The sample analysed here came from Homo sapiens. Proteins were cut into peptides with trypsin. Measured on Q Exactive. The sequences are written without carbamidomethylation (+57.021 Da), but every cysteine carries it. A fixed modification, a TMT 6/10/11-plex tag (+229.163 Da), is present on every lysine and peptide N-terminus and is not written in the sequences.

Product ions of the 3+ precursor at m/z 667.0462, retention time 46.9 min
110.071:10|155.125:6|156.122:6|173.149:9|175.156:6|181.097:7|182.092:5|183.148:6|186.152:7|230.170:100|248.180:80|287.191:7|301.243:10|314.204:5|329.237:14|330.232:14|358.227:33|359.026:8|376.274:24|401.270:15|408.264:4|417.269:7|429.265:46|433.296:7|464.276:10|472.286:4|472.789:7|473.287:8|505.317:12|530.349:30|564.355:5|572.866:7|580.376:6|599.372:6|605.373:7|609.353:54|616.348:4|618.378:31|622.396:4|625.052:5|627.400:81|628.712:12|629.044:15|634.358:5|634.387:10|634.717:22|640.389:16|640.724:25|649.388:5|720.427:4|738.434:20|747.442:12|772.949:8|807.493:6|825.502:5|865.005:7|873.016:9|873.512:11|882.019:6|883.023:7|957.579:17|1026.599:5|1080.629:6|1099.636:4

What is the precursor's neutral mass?
(m/z − 1.00728) × 3 = 1998.117 Da.

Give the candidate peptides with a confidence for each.
VHRPRS(ph)PILEEK
Reliability: almost certain

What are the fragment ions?
cleaved tag (230.170), y1+ (376.274), parent-H3PO4+++ isotope (634.717), y6+ (957.579), b1+ (329.237), y4+ (747.442), y2+ (505.317), a1+ (301.243), parent-H3PO4+++ (634.387), immonium H (110.071), b6-H3PO4++ isotope (473.287), b3-NH3+ (605.373), b6-H3PO4++ (472.789), y3+ (634.358), y7-H3PO4+ (1026.599), y3-H2O+ (616.348), b3+ (622.396)

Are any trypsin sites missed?
Missed cleavage count: 1; located after R5.